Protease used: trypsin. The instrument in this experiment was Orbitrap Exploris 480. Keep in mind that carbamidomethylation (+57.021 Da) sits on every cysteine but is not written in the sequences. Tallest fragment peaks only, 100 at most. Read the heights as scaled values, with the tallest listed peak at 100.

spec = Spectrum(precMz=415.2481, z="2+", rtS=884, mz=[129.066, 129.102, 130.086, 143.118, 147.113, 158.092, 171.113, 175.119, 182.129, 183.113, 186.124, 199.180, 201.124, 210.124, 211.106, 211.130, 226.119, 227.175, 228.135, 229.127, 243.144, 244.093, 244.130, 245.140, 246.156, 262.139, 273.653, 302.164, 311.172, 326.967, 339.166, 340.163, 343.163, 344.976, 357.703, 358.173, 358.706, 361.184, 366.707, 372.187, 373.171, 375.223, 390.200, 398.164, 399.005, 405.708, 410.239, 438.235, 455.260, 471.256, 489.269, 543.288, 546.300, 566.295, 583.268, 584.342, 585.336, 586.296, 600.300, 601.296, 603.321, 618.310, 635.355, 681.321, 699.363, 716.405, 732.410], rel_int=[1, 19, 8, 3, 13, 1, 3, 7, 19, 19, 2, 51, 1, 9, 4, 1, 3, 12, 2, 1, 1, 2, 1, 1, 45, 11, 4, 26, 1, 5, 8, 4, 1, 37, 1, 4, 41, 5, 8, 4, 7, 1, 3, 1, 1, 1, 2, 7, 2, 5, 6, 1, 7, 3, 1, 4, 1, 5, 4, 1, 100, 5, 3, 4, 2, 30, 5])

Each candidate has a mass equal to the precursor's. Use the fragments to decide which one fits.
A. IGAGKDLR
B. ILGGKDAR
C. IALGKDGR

Option B, ILGGKDAR.

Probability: 99%
Assigned peaks: 175.12 -> y1 | 246.16 -> y2 | 361.18 -> y3 | 245.14 -> y4^2 | 546.30 -> y5 | 273.65 -> y5^2 | 603.32 -> y6 | 302.16 -> y6^2 | 716.41 -> y7 | 358.71 -> y7^2 | 227.18 -> b2 | 584.34 -> b6 | 158.09 -> y1-17 | 229.13 -> y2-17 | 586.30 -> y6-17 | 199.18 -> a2 | 143.12 -> int(LG-28) | 171.11 -> int(LG) | 186.12 -> int(GK) | 228.14 -> int(LGG) | 243.14 -> int(GGK) | 244.13 -> int(KD) | 358.17 -> int(GGKD) | 372.19 -> int(GKDA)